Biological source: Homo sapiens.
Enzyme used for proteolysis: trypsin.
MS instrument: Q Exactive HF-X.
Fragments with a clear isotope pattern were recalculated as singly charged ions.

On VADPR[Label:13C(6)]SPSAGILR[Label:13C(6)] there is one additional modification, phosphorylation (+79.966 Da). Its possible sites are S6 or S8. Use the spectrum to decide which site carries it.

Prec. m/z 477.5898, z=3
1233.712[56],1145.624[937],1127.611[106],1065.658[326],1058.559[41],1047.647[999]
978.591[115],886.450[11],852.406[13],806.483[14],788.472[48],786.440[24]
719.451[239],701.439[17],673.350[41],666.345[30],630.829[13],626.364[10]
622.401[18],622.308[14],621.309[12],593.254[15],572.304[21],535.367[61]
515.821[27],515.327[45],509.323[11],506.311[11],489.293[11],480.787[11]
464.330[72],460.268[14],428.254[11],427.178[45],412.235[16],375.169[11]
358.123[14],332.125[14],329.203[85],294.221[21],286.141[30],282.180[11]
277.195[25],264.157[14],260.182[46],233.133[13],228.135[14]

VADPR[Label:13C(6)]S[Phospho]PSAGILR[Label:13C(6)], with S6 as the site. The site that agrees with y6 at 622.401 and y7 at 719.451 is S6 and not S8.

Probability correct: 99%
Peak assignments: 260.182 is int. PR[Label:13C(6)]; 264.157 is b5-H2O^2; 277.195 is y2-NH3; 286.141 is b3; 294.221 is y2; 427.178 is int. PR[Label:13C(6)]S[Phospho]; 464.330 is y4; 535.367 is y5; 622.401 is y6; 630.829 is y11^2; 666.345 is y12^2; 701.439 is y7-H2O; 719.451 is y7; 788.472 is y8-H3PO4; 886.450 is y8; 1047.647 is y10-H3PO4; 1127.611 is y10-H2O; 1145.624 is y10; 1233.712 is y12-H3PO4